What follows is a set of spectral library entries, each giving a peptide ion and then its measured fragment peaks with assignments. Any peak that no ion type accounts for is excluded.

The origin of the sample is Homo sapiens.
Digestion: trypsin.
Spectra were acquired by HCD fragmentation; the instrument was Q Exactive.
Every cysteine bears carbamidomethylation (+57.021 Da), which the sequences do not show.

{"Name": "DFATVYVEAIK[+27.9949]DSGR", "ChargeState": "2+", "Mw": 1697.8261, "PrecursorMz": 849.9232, "masses": [120.081, 136.076, 173.092, 173.128, 175.119, 201.123, 235.107, 263.102, 263.139, 302.149, 319.172, 334.139, 417.176, 434.199, 435.186, 516.245, 590.289, 679.308, 703.374, 774.409, 903.452, 1002.520, 1165.583, 1264.652, 1365.702], "heights": [204, 125, 57, 56, 106, 85, 314, 386, 57, 68, 233, 195, 596, 113, 153, 292, 218, 65, 158, 268, 456, 456, 1000, 243, 128], "annotation": ["immonium F", "immonium Y", "internal-AT", "internal-TV-CO", "y1", "internal-TV", "a2", "b2", "internal-VY", "y3-NH3", "y3", "b3", "b4-H2O", "y4", "b4", "b5-H2O", "y5", "b6-H2O", "y6", "y7", "y8", "y9", "y10", "y11", "y12"]}
ID confidence: very likely, 90%